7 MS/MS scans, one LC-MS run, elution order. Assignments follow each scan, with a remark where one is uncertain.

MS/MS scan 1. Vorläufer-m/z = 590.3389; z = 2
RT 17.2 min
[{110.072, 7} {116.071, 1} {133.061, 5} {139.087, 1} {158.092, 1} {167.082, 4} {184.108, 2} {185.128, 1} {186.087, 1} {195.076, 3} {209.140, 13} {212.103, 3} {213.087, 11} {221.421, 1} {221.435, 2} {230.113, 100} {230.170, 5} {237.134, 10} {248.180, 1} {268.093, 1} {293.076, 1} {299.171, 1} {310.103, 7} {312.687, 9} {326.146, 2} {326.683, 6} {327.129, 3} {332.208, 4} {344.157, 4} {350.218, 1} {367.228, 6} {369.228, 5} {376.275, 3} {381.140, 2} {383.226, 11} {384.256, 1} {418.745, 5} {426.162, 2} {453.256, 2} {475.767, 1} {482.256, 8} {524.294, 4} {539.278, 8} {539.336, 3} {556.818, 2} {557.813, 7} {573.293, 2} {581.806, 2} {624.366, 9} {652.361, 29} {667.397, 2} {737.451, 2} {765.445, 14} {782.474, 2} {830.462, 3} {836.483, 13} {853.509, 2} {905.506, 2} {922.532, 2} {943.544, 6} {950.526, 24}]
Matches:
1. HVLYQYK[TMT6plex]: 0.80
Measured neutral mass: 1178.663 Da
Annotation: [(209.14, "a2"), (237.13, "b2"), (110.07, "H immonium"), (943.54, "y5"), (230.17, "whole tag"), (332.21, "b3-H2O"), (830.46, "y4"), (539.34, "y2"), (376.28, "y1"), (667.40, "y3"), (350.22, "b3")]

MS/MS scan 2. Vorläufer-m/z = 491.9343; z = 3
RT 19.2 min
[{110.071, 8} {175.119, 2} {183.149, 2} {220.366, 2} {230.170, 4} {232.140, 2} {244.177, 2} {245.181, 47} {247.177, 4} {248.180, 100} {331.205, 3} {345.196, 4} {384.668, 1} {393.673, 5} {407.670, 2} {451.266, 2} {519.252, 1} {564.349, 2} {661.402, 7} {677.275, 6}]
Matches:
1. [TMT6plex]-VAEQAGGLATDGR: 0.75
Measured neutral mass: 1472.781 Da
Annotation: [(230.17, "whole tag"), (175.12, "y1"), (232.14, "y2"), (519.25, "y5")]

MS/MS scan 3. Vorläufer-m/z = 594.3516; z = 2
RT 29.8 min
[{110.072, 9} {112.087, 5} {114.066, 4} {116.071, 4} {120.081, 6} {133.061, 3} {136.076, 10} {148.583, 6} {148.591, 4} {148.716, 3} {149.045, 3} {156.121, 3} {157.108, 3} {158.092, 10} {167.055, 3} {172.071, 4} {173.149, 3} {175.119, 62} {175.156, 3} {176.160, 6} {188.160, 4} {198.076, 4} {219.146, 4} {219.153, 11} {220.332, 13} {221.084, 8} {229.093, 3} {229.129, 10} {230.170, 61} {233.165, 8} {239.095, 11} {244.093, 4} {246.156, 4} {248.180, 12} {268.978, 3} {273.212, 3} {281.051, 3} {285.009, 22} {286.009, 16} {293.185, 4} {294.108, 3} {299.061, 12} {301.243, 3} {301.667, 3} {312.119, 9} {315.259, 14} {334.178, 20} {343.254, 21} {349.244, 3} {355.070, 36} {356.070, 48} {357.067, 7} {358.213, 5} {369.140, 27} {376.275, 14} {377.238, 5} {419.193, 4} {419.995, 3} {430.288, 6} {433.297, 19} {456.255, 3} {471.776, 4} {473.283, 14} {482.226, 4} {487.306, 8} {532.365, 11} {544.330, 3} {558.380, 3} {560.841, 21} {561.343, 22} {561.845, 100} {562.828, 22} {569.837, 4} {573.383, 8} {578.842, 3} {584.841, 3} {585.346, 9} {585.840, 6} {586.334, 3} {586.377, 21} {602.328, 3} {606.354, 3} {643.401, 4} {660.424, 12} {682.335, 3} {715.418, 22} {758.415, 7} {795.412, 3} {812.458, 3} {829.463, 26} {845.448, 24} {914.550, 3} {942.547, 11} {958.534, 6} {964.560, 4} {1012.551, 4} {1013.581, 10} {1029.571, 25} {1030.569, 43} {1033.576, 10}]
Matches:
1. [TMT6plex]-LSGVENLAR: 0.99
Calculated mass: 1186.6873 Da
Intensity explained: 33%
Bond coverage: 8 of 8
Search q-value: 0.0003
Measured neutral mass: 1186.689 Da
Annotation: [(175.12, "y1"), (230.17, "whole tag"), (829.46, "b6"), (845.45, "y8"), (715.42, "b5"), (343.25, "b1"), (586.38, "b4"), (473.28, "y4"), (315.26, "a1"), (942.55, "b7"), (158.09, "y1-NH3"), (1013.58, "b8"), (229.13, "y2-NH3"), (585.35, "p-H2O++"), (487.31, "b3"), (758.42, "y7"), (430.29, "b2"), (585.84, "p-NH3++"), (112.09, "R-NH3 immonium"), (246.16, "y2"), (558.38, "a4"), (456.26, "y4-NH3"), (157.11, "y1-H2O"), (602.33, "y5"), (301.67, "y5++"), (914.55, "a7")]

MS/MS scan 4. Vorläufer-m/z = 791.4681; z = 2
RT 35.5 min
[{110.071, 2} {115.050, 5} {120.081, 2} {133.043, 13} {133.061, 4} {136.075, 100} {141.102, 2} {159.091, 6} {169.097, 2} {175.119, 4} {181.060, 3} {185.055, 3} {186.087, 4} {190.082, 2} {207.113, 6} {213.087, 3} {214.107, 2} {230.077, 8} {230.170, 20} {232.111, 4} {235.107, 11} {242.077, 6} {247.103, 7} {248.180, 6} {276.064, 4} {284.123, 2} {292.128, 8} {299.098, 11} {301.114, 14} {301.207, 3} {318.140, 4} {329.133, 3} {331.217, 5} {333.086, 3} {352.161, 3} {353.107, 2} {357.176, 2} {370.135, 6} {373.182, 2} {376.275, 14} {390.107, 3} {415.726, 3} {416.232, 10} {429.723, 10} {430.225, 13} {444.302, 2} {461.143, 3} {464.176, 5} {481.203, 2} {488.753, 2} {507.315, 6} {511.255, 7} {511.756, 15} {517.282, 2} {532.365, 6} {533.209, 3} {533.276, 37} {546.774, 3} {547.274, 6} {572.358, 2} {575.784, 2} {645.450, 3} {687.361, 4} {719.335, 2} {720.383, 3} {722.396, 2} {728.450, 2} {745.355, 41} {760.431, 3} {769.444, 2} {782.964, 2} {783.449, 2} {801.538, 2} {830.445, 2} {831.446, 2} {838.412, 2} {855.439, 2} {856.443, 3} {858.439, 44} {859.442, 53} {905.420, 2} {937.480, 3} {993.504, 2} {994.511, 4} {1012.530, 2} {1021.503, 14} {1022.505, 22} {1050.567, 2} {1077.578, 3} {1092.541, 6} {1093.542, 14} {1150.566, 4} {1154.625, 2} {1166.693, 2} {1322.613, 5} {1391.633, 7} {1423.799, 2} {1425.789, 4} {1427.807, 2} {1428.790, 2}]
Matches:
1. [TMT6plex]-AN[Deamidated]TTYGVIGVK[TMT6plex]: 0.70
Measured neutral mass: 1580.922 Da
Annotation: [(136.08, "Y immonium"), (230.17, "whole tag"), (376.28, "y1"), (416.23, "b2"), (532.37, "y3"), (937.48, "b7"), (645.45, "y4"), (301.21, "b1"), (801.54, "y6"), (1166.69, "y9"), (1050.57, "b8"), (517.28, "b3"), (838.41, "b6")]

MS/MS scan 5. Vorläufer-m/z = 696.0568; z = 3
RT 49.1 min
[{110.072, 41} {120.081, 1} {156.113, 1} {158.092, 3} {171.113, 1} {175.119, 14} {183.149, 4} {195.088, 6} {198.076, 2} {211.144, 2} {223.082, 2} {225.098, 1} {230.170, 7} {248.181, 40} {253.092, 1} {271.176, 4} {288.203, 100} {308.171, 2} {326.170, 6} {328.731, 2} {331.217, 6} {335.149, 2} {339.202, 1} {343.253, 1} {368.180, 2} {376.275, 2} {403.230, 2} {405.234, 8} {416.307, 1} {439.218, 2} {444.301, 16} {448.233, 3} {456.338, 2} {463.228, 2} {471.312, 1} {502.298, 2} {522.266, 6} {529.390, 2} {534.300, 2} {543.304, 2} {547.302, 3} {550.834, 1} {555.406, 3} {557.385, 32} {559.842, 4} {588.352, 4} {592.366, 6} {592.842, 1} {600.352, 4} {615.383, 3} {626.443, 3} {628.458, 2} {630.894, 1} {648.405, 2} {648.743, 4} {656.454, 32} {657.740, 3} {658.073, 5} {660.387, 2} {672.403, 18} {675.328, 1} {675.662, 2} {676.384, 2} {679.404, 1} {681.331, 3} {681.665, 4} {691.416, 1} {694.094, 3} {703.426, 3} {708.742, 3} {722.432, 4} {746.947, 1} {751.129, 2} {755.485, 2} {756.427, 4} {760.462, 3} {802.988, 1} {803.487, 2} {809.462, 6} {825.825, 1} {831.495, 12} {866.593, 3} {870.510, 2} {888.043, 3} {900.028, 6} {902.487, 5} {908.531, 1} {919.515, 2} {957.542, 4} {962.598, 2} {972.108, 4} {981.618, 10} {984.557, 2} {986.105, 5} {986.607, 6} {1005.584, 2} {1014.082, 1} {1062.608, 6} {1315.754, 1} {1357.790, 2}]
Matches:
1. [TMT6plex]-ILVAEDNTVNQLVLC[Carbamidomethyl]R: 0.90
Calculated mass: 2085.1455 Da
Intensity explained: 9%
Bond coverage: 13 of 15
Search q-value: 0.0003
Measured neutral mass: 2085.149 Da
Annotation: [(175.12, "y1"), (230.17, "whole tag"), (902.49, "y7"), (547.30, "y4"), (626.44, "b4"), (555.41, "b3"), (448.23, "y3"), (158.09, "y1-NH3"), (870.51, "b6"), (660.39, "y5"), (456.34, "b2"), (335.15, "y2"), (755.49, "b5"), (984.56, "b7"), (343.25, "b1")]

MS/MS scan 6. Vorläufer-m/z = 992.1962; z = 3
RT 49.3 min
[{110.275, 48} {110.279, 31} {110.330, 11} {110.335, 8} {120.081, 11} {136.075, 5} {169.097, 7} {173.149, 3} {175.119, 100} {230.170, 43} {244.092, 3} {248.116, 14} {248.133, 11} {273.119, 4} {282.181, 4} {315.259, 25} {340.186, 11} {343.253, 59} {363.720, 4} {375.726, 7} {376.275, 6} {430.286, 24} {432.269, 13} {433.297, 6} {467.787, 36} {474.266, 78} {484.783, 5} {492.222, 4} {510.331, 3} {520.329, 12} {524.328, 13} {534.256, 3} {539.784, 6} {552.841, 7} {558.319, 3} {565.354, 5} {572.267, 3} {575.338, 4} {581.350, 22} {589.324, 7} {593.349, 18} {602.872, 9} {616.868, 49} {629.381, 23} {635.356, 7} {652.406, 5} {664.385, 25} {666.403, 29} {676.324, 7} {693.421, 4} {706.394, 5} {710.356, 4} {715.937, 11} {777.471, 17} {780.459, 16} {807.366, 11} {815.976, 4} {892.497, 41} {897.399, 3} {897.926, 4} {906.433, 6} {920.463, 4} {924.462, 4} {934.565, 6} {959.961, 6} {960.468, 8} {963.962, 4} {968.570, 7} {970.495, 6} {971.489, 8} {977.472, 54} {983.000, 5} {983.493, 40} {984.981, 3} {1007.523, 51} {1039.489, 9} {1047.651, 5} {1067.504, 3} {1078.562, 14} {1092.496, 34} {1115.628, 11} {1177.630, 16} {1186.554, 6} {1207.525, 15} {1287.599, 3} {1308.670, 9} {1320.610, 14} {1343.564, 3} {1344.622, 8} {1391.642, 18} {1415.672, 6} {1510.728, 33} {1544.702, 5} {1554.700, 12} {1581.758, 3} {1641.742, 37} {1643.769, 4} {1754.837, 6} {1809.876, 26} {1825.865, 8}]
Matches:
1. [TMT6plex]-IVGGHGLAIGGAVVEAGTFDW[Dioxidation]ADSGK[TMT6plex]: 0.90
Calculated mass: 2973.5602 Da
Intensity explained: 30%
Bond coverage: 22 of 25
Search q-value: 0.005
Measured neutral mass: 2973.567 Da
Annotation: [(343.25, "b1"), (616.87, "b12++"), (230.17, "whole tag"), (467.79, "b8++"), (666.40, "b13++"), (315.26, "a1"), (581.35, "b11++"), (780.46, "b15++"), (432.27, "b7++"), (524.33, "b9++"), (520.33, "y3"), (120.08, "F immonium"), (715.94, "b14++"), (1039.49, "y7"), (1344.62, "y10"), (375.73, "b6++"), (552.84, "b10++"), (635.36, "y4"), (1186.55, "y8"), (1415.67, "y11"), (433.30, "y2"), (376.28, "y1"), (934.57, "b8"), (1047.65, "b9"), (1544.70, "y12"), (706.39, "y5"), (1643.77, "y13"), (924.46, "y6"), (693.42, "b5"), (815.98, "b16++"), (1287.60, "y9")]

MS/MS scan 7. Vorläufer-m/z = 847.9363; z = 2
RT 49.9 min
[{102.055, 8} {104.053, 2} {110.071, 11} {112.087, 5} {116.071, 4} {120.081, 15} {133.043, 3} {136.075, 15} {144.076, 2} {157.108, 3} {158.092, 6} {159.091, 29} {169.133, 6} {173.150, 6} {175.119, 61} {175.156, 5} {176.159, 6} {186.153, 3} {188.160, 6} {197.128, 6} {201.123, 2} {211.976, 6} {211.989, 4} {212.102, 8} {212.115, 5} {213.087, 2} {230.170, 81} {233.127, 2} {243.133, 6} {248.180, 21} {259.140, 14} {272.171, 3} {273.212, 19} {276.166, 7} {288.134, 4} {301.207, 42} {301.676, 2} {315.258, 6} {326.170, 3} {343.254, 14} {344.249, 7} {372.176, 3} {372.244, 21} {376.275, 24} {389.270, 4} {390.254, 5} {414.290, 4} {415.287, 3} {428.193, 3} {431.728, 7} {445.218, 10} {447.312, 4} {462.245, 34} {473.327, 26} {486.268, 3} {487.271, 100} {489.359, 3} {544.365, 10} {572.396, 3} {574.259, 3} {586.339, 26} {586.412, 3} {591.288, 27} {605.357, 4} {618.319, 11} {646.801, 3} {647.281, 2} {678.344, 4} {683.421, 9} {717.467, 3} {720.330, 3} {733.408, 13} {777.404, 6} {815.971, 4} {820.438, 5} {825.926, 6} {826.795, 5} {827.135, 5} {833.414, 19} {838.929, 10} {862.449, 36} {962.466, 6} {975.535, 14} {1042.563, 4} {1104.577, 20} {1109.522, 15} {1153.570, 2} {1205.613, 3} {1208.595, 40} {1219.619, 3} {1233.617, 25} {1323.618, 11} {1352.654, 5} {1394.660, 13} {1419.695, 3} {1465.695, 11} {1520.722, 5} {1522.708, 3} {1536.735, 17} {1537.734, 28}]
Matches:
1. [TMT6plex]-AADVFELEEWTR: 0.99
Calculated mass: 1693.8514 Da
Intensity explained: 65%
Bond coverage: 11 of 11
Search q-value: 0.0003
Measured neutral mass: 1693.858 Da
Annotation: [(487.27, "b3"), (230.17, "whole tag"), (175.12, "y1"), (301.21, "b1"), (1208.60, "y9"), (862.45, "b6"), (462.25, "y3"), (159.09, "W immonium"), (591.29, "y4"), (586.34, "b4"), (1233.62, "b9"), (372.24, "b2"), (1104.58, "b8"), (833.41, "y6"), (273.21, "a1"), (120.08, "F immonium"), (1109.52, "y8"), (975.54, "b7"), (259.14, "y2-NH3"), (1394.66, "y11"), (733.41, "b5"), (1323.62, "y10"), (838.93, "p-H2O++"), (445.22, "y3-NH3"), (102.06, "E immonium"), (276.17, "y2"), (344.25, "a2"), (243.13, "int(EL)"), (158.09, "y1-NH3"), (112.09, "R-NH3 immonium"), (288.13, "int(WT)"), (720.33, "y5"), (372.18, "int(ELE)"), (157.11, "y1-H2O"), (574.26, "y4-NH3"), (1419.70, "b10")]

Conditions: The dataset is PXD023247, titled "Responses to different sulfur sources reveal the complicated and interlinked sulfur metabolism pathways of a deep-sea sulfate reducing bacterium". Species of origin: Oceanidesulfovibrio marinus. Conditions of this sample: run type: fraction series; strain: CS1; material: cells. The proteins underwent trypsin digestion. Instrument: Q Exactive Plus; fragmentation: HCD.